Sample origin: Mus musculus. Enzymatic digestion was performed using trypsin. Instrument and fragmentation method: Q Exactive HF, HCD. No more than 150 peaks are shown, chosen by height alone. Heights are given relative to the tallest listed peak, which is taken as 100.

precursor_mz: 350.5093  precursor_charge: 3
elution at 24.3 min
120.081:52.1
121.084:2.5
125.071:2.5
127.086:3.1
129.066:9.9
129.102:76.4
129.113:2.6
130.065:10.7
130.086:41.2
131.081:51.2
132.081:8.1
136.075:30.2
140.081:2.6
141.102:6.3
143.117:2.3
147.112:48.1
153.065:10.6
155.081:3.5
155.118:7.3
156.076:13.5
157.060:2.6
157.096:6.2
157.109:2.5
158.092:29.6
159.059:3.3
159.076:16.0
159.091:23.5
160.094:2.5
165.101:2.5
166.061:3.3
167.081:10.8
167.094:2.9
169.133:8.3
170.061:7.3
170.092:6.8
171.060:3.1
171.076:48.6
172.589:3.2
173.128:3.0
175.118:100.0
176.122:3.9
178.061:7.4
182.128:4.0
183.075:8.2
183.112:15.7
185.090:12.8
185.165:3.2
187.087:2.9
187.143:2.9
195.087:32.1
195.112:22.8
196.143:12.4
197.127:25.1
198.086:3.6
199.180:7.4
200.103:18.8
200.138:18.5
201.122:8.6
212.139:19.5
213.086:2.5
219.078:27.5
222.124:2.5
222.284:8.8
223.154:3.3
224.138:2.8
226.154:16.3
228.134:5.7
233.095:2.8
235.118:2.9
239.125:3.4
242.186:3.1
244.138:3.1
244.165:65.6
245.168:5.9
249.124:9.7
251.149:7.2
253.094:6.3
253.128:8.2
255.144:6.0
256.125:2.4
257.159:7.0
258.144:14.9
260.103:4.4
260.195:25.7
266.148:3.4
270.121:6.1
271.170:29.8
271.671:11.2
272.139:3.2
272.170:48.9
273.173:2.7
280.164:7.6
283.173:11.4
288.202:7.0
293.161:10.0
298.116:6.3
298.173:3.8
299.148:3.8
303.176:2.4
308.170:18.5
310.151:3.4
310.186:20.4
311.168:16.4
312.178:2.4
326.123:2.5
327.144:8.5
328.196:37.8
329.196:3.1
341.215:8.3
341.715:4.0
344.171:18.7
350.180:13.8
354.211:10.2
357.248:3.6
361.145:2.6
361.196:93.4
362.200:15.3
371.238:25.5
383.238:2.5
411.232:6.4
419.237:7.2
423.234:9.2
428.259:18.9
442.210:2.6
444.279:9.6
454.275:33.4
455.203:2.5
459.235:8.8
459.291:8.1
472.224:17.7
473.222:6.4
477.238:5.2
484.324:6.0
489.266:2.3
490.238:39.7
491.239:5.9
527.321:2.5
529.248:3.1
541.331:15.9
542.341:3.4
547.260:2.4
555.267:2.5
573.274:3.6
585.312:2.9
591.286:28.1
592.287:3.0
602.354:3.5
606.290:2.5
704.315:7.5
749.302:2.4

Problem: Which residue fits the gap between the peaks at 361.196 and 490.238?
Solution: Spacing 129.042 -> glutamate (E), residue mass 129.043.

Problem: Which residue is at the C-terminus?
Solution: Arginine, R.

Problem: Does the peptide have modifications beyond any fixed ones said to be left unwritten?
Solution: None.

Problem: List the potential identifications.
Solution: KAQMTEWR [secure, 99%]

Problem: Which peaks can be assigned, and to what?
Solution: 175.12 -> y1; 361.20 -> y2; 490.24 -> y3; 328.20 -> b3; 158.09 -> y1-NH3; 591.29 -> y4; 159.09 -> immonium W; 310.19 -> b3-H2O; 344.17 -> y2-NH3; 200.14 -> b2; 472.22 -> y3-H2O; 311.17 -> b3-NH3; 183.11 -> b2-NH3; 362.20 -> y2 13C; 459.24 -> b4; 704.32 -> y5-H2O; 491.24 -> y3 13C; 182.13 -> b2-H2O; 176.12 -> y1 13C; 573.27 -> y4-H2O; 172.59 -> y2-NH3^2; 329.20 -> b3 13C; 592.29 -> y4 13C; 442.21 -> b4-NH3; 129.11 -> immonium R; 157.11 -> y1-H2O; 160.09 -> immonium W 13C

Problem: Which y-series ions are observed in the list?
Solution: y1, y2, y3 and y4.

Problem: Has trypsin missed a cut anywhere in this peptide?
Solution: 1, namely after K1.

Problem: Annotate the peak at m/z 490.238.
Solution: The peak at m/z 490.238 comes from y3, that is, the last 3 residues (EWR), charge 1+.

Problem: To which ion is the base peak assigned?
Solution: m/z 175.118 is y1: the last residue (R), charge 1+.